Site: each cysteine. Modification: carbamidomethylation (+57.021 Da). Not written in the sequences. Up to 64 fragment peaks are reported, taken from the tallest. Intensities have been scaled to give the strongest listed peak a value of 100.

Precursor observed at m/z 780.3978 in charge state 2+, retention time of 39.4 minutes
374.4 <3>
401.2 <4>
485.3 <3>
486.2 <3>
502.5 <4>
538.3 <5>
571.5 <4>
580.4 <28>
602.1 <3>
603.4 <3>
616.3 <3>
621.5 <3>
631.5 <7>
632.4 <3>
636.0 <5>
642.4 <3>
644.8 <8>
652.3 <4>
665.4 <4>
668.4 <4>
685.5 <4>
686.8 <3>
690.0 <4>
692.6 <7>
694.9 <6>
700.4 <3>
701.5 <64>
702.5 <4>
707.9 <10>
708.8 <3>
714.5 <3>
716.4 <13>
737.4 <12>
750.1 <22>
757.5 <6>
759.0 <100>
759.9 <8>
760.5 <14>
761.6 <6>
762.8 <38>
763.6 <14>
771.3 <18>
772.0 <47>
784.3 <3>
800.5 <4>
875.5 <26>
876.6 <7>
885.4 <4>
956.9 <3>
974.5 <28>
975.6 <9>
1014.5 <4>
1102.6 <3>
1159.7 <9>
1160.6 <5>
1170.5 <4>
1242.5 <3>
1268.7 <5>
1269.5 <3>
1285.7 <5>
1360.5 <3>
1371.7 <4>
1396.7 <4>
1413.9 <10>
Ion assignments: 374.4 (y3) | 401.2 (b3) | 485.3 (y4-NH3) | 502.5 (y4) | 580.4 (y10^2+) | 631.5 (y5) | 632.4 (y5 isotope) | 644.8 (y11^2+) | 668.4 (b6-NH3) | 685.5 (b6) | 701.5 (y12^2+) | 760.5 (y6) | 761.6 (y6 isotope) | 771.3 (precursor-H2O^2+) | 800.5 (b7) | 875.5 (y7) | 876.6 (y7 isotope) | 974.5 (y8) | 975.6 (y8 isotope) | 1159.7 (y10) | 1160.6 (y10 isotope) | 1268.7 (b11-NH3) | 1269.5 (b11-NH3 isotope) | 1285.7 (b11) | 1396.7 (b12-NH3) | 1413.9 (b12)
Call: (+43.01)-DLEGKVDEEQVKK
Estimated confidence: good
Other possibilities: nothing close
PTMs: carbamylation on the N-terminus
Mass error: -1.8 ppm
Taxon: Bacillus subtilis
Measured neutral mass: 1558.781 Da

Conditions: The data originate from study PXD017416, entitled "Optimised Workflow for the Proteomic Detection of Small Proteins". The biological material was derived from Bacillus subtilis subsp. subtilis str. 168. Sample details: strain: 168 trp+; material: cells; extract: Lys-C digest; method: LTQ Orbitrap Elite, CID. Ion dissociation was performed by CID. Fragment masses are of low resolution, good to about 0.5 m/z.